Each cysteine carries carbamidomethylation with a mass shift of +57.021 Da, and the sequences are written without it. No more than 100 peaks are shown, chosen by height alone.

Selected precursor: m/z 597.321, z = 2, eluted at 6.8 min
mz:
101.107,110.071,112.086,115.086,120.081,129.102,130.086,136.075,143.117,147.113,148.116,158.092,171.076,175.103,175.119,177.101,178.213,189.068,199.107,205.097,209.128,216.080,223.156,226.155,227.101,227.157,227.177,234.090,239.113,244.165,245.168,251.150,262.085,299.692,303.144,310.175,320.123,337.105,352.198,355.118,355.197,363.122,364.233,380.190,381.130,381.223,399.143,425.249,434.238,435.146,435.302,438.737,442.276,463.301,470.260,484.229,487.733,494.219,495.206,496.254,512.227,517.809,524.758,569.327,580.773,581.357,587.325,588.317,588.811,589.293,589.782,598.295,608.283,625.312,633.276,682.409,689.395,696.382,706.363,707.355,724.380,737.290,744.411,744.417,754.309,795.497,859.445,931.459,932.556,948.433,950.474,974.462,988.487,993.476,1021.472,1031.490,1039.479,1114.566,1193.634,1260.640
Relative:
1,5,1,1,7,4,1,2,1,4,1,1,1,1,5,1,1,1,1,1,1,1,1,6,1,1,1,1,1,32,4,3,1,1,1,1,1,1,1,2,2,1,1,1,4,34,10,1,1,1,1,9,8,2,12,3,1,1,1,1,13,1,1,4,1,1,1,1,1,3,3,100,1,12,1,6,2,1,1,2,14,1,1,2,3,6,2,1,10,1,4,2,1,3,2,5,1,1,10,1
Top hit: CTHLIVPEPK
Conf.: 0.99
Lower-ranked matches: n/a
Calculated monoisotopic mass: 1192.6274 Da; Matched intensity: 45%; Bond coverage: 7 of 9; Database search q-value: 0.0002; Neutral mass: 1192.627 Da
Annotated peaks:
- y1, 147.113
- y2, 244.165
- y4, 470.260
- y5, 569.327
- y6, 682.409
- y7, 795.497
- y8, 932.556
- b2, 262.085
- b3, 399.143
- b4, 512.227
- b5, 625.312
- b6, 724.380
- b8, 950.474
- y1-H2O, 129.102
- y1-NH3, 130.086
- y2-H2O, 226.155
- y3-H2O, 355.197
- b3-H2O, 381.130
- b4-H2O, 494.219
- b6-H2O, 706.363
- a2, 234.090
- a4, 484.229
- a6, 696.382
- precursor-H2O(2+), 588.317
- precursor-NH3(2+), 588.811
- precursor, 1193.634
- int. PE-CO, 199.107
- int. HL-CO, 223.156
- int. PE, 227.101
- int. LI, 227.177
- int. TH, 239.113
- int. HL, 251.150
- int. THL, 352.198
- int. HLI, 364.233
- int. HLIV, 463.301
- immonium K, 101.107
- immonium H, 110.071
- y1 13C, 148.116
- y2-H2O 13C, 227.157
- y2 13C, 245.168

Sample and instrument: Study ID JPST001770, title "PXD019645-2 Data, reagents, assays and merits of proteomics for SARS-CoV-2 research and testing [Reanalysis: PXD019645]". Digestion: trypsin. Instrument: Orbitrap Fusion Lumos.